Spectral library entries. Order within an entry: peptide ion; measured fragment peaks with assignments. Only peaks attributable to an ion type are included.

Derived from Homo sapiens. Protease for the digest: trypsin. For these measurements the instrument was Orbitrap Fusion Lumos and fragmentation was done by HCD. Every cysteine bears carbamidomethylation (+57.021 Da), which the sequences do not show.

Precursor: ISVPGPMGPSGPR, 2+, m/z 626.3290
- [127.087, 3] (internal-PG-CO)
- [155.082, 10] (internal-PG)
- [173.128, 3] (a2+)
- [175.119, 2] (y1+)
- [183.113, 6] (b2-H2O+)
- [201.106, 3] (internal-PM-CO)
- [201.124, 11] (b2+)
- [229.101, 2] (internal-PM)
- [252.134, 3] (internal-PGP)
- [282.182, 12] (b3-H2O+)
- [329.194, 2] (y3+)
- [383.175, 3] (internal-PGPM)
- [399.701, 35] (y8++)
- [428.211, 10] (y9++)
- [440.197, 3] (internal-PGPMG)
- [476.738, 100] (y10++)
- [513.279, 10] (y5+)
- [526.272, 9] (y11++)
- [570.300, 22] (y6+)
- [701.341, 9] (y7+)
- [798.393, 18] (y8+)
- [855.414, 32] (y9+)
- [935.444, 2] (y10-NH3+)
- [952.467, 93] (y10+)
- [1051.534, 2] (y11+)
- [1138.567, 3] (y12+)
Assignment confidence: 0.99